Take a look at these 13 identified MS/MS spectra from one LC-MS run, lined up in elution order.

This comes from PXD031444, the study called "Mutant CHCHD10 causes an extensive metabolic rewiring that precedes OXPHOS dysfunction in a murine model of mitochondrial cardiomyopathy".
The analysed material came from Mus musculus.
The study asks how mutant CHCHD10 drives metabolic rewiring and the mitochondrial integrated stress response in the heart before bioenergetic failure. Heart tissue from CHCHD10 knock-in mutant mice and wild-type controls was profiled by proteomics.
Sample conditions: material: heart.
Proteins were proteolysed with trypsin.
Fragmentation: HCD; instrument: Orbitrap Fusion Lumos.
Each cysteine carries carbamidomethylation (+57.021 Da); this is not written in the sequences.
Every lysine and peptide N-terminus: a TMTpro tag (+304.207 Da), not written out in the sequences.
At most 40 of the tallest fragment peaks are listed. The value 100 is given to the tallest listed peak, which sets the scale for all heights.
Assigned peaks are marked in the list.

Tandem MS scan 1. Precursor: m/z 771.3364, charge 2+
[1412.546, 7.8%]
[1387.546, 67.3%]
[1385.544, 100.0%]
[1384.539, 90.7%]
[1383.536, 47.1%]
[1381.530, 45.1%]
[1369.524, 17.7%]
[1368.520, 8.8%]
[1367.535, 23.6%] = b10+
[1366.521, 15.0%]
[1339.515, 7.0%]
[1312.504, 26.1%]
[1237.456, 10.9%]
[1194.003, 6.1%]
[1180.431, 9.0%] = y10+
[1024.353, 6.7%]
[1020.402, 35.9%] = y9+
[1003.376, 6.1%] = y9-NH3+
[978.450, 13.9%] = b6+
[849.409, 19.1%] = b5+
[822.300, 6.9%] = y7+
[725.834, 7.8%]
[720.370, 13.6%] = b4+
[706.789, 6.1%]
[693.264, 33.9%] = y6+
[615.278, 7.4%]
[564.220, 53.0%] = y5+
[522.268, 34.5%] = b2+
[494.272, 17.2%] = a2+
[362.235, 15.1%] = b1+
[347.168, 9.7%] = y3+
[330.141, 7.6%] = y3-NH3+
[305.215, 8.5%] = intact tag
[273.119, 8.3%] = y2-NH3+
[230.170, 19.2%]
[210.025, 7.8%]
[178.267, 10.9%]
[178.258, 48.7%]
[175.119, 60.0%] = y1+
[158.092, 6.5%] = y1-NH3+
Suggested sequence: GCPTEEGCGDR - 0.99
Mods: only the fixed ones
Monoisotopic mass: 1540.6571 Da
Neutral mass: 1540.658 Da

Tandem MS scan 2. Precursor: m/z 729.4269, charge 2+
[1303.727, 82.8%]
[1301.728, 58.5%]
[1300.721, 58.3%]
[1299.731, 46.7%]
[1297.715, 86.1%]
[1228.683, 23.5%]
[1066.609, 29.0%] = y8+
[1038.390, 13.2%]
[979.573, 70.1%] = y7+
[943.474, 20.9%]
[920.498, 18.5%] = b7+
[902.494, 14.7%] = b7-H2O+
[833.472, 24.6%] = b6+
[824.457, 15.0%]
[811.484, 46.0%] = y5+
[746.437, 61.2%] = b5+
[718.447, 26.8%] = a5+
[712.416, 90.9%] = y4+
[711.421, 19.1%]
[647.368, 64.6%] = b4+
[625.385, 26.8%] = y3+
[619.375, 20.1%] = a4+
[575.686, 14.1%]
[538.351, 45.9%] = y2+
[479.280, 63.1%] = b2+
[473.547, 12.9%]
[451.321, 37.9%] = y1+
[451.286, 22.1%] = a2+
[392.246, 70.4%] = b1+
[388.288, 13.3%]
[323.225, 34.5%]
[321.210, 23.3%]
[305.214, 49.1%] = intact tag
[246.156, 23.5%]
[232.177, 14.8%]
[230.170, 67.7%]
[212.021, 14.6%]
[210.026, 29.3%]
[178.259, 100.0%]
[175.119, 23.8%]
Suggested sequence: SSPAVSSSK - 0.99
Mods: only the fixed ones
Monoisotopic mass: 1456.8383 Da
Neutral mass: 1456.839 Da

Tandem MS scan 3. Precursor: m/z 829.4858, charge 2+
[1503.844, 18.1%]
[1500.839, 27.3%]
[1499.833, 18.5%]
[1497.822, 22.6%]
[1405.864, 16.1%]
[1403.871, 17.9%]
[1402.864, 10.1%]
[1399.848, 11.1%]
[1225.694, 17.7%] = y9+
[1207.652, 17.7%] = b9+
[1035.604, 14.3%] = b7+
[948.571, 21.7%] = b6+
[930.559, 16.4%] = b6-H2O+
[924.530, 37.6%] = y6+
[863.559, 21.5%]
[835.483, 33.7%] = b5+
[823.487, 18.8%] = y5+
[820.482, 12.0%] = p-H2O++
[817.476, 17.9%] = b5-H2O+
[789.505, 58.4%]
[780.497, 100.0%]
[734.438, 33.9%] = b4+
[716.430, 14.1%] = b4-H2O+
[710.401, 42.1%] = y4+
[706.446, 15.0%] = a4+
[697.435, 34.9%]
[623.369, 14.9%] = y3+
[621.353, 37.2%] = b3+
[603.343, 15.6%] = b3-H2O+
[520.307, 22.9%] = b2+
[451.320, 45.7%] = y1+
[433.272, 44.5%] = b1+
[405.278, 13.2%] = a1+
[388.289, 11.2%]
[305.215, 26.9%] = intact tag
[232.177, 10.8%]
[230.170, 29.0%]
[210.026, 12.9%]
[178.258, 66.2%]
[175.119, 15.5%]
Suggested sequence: QSTITISGDK - 0.99
Mods: only the fixed ones
Monoisotopic mass: 1656.9543 Da
Neutral mass: 1656.957 Da

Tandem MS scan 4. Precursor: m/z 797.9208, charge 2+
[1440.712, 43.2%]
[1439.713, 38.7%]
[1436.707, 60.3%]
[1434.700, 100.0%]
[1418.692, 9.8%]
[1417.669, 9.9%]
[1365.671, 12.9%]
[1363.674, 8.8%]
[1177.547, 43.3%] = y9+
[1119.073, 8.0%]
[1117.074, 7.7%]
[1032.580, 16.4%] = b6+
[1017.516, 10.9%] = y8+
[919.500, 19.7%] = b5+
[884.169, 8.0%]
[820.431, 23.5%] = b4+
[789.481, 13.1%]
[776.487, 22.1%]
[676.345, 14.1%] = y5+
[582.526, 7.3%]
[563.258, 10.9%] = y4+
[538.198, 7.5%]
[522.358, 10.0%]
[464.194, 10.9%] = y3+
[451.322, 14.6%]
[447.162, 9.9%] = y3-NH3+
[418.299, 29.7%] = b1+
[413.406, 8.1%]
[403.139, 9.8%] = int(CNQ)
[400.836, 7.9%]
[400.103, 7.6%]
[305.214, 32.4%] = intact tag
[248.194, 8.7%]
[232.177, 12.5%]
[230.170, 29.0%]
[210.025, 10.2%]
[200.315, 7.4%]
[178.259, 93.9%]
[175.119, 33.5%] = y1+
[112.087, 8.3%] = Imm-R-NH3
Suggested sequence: ICNQVLVCER - 0.99
Mods: only the fixed ones
Monoisotopic mass: 1593.8292 Da
Neutral mass: 1593.827 Da

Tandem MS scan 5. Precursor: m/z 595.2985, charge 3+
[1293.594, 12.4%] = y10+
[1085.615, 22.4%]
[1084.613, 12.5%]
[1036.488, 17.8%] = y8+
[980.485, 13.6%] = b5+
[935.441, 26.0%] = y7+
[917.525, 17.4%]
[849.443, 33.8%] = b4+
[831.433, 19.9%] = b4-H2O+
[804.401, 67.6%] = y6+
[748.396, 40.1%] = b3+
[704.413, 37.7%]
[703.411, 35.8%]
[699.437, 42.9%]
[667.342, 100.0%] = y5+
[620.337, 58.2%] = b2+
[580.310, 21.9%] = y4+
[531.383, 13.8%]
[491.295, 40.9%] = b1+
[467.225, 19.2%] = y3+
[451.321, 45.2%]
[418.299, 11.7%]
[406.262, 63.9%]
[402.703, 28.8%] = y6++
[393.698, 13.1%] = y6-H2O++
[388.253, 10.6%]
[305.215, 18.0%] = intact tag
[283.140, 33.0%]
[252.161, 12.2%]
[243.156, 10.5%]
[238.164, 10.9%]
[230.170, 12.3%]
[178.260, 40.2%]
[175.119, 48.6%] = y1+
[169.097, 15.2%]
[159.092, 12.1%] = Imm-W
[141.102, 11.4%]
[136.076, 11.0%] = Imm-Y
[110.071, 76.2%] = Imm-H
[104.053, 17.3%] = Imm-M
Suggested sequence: WEQTMHSIYER - 0.99
Mods: only the fixed ones
Monoisotopic mass: 1782.8684 Da
Neutral mass: 1782.874 Da

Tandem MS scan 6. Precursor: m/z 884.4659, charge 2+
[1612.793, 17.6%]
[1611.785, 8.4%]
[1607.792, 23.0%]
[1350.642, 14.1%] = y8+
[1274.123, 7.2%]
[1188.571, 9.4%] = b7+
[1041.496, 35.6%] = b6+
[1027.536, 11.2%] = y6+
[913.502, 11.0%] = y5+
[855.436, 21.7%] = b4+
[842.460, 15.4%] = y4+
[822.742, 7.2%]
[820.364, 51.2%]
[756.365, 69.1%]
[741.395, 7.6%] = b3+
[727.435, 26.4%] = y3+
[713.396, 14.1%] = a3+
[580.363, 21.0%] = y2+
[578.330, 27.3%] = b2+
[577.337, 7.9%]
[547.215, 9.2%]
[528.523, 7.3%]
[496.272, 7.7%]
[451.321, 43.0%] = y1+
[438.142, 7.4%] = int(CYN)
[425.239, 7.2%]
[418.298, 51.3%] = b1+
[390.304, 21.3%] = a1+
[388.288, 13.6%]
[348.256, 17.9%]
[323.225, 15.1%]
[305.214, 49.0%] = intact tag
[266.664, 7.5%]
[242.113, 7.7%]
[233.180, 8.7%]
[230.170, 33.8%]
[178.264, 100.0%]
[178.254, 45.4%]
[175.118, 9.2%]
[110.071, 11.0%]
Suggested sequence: LCYNADFEK - 0.99
Mods: only the fixed ones
Monoisotopic mass: 1766.9159 Da
Neutral mass: 1766.917 Da

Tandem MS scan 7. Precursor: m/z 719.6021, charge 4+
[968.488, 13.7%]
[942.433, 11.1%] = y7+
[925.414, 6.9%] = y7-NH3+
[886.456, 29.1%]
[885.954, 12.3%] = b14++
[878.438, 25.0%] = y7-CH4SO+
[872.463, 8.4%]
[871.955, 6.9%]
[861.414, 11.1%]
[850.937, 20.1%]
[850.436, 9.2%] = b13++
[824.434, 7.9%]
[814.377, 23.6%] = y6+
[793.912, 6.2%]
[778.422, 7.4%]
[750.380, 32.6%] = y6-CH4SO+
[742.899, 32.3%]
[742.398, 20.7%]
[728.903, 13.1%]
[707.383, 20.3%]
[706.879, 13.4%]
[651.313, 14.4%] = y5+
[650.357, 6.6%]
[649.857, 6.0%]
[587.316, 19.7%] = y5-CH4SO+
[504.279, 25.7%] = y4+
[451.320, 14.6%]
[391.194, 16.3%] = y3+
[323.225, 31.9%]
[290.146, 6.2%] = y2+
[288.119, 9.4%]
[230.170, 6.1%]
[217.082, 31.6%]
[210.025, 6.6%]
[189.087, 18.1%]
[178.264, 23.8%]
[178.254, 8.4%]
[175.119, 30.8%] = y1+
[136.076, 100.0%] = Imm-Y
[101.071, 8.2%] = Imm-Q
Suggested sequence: SEAPPHIFSISDNAYQYM(+15.99)LTDR - 0.90
Mods: oxidation on M18
Monoisotopic mass: 2874.3819 Da
Neutral mass: 2874.379 Da

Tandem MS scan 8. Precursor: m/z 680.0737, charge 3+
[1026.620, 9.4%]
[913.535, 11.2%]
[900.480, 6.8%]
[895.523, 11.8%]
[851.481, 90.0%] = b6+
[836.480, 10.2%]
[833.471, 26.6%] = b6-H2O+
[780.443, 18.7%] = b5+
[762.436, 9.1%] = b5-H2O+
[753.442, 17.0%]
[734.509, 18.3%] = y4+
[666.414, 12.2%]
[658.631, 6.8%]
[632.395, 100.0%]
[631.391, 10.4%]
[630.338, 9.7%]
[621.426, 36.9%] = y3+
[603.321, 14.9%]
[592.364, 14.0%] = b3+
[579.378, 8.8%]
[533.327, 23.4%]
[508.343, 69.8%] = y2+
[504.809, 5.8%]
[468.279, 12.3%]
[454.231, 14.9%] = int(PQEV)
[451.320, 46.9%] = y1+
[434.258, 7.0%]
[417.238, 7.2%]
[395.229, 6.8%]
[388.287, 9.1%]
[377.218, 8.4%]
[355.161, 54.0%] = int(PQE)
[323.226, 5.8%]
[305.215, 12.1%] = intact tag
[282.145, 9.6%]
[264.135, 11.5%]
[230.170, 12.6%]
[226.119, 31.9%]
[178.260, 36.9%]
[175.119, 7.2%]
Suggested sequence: STVSTAPQEVLIGK - 0.99
Mods: only the fixed ones
Monoisotopic mass: 2037.1967 Da
Neutral mass: 2037.199 Da
Apparently also in the isolation window: EVVPPSIIM(+15.99)SSQK, 3+, precursor 680.40. Ions: b2+ 533.327, y2+ 579.378, b3+ 632.395, y3+ 666.414, y4+ 753.442, y5+ 900.480, b6+ 913.535, b7+ 1026.620

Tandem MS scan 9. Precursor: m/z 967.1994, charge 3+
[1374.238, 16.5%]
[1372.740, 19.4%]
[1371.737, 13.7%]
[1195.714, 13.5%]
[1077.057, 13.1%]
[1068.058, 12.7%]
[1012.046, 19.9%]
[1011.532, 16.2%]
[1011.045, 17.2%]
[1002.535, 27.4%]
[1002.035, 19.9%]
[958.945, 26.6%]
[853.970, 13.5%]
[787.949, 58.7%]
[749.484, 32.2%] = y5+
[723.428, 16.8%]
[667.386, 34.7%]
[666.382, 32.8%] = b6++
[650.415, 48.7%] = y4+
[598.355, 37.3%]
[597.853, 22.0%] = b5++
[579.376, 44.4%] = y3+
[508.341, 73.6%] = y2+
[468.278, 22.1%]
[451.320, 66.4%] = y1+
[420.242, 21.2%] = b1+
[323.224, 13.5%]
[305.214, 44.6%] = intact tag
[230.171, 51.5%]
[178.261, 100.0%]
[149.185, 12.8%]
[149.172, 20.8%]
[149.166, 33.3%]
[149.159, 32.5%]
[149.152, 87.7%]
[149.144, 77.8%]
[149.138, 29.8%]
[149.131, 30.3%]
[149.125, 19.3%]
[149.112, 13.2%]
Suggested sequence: DLNKDHIEMVESMVAAGK - 0.90
Mods: only the fixed ones
Monoisotopic mass: 2898.5765 Da
Neutral mass: 2898.576 Da

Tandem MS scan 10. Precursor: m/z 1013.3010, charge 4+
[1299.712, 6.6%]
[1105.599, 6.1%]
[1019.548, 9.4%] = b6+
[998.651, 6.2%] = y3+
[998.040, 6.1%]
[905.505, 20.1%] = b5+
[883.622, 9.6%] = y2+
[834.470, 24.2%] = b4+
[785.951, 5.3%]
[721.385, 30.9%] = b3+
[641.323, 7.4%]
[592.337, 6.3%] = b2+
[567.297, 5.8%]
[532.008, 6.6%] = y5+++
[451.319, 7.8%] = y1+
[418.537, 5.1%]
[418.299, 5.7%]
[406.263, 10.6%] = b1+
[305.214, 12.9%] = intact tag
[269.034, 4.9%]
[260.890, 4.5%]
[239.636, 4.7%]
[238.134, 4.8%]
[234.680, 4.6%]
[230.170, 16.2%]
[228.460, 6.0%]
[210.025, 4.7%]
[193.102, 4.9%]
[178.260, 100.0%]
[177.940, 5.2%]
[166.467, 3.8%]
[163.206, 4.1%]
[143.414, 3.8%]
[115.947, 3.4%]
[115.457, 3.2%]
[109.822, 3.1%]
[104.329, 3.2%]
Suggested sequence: TWELANNM(+15.99)QEAQSIDEIYKYDKK - 0.90
Mods: oxidation on M8
Monoisotopic mass: 4049.1562 Da
Neutral mass: 4049.175 Da

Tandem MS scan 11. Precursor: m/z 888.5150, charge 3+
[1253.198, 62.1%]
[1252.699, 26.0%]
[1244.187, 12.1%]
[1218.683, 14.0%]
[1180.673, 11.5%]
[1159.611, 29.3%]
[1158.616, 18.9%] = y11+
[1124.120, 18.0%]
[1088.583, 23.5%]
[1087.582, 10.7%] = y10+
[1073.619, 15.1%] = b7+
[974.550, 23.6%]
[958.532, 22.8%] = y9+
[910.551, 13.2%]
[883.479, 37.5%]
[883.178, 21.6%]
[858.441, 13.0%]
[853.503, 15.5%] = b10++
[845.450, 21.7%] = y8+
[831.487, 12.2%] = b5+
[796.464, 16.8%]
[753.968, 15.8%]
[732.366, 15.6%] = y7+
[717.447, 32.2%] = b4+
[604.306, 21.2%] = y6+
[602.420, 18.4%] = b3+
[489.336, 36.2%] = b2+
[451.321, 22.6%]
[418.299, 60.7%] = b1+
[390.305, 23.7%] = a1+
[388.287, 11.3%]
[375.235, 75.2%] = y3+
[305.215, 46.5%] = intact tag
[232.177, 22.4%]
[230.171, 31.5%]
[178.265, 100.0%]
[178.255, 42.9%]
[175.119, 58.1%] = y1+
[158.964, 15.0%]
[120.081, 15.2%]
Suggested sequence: LAIDNLEKAELLQGGDSLR - 0.99
Mods: only the fixed ones
Monoisotopic mass: 2662.5151 Da
Neutral mass: 2662.523 Da

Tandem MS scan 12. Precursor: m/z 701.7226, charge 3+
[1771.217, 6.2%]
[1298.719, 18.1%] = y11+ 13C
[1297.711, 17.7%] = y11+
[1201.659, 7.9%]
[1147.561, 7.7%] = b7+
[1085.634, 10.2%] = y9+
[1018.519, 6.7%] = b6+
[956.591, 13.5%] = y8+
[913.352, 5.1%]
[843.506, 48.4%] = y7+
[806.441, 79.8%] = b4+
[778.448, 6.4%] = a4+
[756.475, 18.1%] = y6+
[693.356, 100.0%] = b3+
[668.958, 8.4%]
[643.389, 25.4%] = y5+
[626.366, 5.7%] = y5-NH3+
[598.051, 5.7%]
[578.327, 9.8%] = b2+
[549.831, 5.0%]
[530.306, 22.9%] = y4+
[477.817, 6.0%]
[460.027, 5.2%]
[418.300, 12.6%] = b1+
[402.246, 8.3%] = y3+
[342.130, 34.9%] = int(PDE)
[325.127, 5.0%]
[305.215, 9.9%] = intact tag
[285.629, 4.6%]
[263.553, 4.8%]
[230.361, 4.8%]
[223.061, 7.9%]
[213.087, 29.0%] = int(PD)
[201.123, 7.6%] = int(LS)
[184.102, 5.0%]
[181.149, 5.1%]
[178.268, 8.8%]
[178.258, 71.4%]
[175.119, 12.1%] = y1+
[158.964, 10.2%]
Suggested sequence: LCDLPDELSLLQNLR - 0.99
Mods: only the fixed ones
Monoisotopic mass: 2102.1366 Da
Neutral mass: 2102.146 Da

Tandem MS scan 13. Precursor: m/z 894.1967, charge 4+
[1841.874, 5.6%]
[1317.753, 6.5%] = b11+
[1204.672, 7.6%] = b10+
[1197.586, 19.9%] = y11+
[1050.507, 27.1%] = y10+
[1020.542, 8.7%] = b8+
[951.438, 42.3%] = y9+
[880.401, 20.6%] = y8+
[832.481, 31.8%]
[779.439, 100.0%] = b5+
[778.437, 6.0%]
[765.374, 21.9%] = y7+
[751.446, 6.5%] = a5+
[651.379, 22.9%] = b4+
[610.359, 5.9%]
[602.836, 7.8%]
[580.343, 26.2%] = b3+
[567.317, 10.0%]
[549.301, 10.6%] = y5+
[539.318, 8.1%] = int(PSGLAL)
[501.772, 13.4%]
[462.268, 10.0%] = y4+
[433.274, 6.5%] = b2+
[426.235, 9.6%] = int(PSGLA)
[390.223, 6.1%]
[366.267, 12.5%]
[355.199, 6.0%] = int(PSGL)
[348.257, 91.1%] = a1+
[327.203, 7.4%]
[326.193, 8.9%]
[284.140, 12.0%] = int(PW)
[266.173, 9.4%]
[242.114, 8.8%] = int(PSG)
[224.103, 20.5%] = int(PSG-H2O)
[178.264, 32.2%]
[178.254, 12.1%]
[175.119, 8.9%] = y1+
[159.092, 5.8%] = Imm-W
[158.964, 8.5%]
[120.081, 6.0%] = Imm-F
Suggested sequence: AGFAQPSGLALASEEPWSCLFVADSESSTVR - 0.99
Mods: only the fixed ones
Monoisotopic mass: 3572.7418 Da
Neutral mass: 3572.758 Da